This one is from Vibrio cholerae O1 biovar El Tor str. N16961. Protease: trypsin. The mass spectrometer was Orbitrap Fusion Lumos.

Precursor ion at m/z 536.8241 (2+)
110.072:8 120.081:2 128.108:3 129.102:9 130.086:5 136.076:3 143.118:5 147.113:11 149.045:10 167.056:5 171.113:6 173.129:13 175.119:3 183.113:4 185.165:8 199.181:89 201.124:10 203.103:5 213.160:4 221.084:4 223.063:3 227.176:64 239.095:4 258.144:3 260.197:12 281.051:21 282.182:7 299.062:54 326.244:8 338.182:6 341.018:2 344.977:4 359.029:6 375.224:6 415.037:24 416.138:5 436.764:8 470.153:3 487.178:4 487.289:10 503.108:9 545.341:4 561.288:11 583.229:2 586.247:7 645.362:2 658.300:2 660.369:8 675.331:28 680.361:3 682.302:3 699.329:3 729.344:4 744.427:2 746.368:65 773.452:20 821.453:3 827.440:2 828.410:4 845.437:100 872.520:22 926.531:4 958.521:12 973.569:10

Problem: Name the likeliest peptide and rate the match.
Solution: VTVLDRIEK (prob. 99%)

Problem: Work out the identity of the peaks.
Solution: 872.520 [y7]; 773.452 [y6]; 173.129 [a2]; 147.113 [y1]; 201.124 [b2]; 487.289 [y8++]; 973.569 [y8]; 129.102 [y1-H2O]; 436.764 [y7++]; 660.369 [y5]; 282.182 [b3-H2O]; 130.086 [y1-NH3]; 926.531 [b8]; 183.113 [b2-H2O]; 545.341 [y4]; 258.144 [y2-H2O]

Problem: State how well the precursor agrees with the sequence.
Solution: Calculated m/z 536.8217 implies an error of +4.5 ppm.

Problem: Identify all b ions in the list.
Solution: b2 and b8.

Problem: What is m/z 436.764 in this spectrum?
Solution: The ion at m/z 436.764 is y7++, corresponding to the last 7 residues (VLDRIEK), charge 2+.

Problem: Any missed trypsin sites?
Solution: Count: 1. Location: after R6.